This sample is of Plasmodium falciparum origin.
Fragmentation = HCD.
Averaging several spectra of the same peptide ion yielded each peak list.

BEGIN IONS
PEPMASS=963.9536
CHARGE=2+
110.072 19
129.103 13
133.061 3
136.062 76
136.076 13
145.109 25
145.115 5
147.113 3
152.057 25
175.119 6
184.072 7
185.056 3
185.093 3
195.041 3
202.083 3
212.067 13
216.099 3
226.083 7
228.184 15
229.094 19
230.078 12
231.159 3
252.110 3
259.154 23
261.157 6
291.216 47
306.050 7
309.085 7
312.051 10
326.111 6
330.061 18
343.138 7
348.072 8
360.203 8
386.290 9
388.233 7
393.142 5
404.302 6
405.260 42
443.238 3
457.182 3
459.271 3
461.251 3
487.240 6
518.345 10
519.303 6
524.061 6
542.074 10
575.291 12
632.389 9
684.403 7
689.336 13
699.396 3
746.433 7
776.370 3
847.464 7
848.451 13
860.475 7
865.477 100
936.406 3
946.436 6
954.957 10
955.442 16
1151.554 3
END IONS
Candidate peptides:
#1 (itraq4)-NTTNNSC(cam)MNNNINK(itraq4) | high, 99%
Elemental formula: C69[13C]6H127N25[15N]2O28S2; Theoretical neutral mass: 1925.8927 Da; Bond coverage: 13 of 13
Labelled peaks: y1 = 291.216; y2 = 405.260; y3 = 518.345; y4 = 632.389; y5 = 746.433; y6 = 860.475; y8 = 1151.554; b1 = 259.154; b2 = 360.203; b3 = 461.251; b4 = 575.291; b5 = 689.336; b6 = 776.370; b7 = 936.406; y2-NH3 = 388.233; b3-H2O = 443.238; a1 = 231.159; parent-H2O^2 = 954.957; parent-NH3^2 = 955.442; internal NNN = 343.138; cleaved tag = 145.109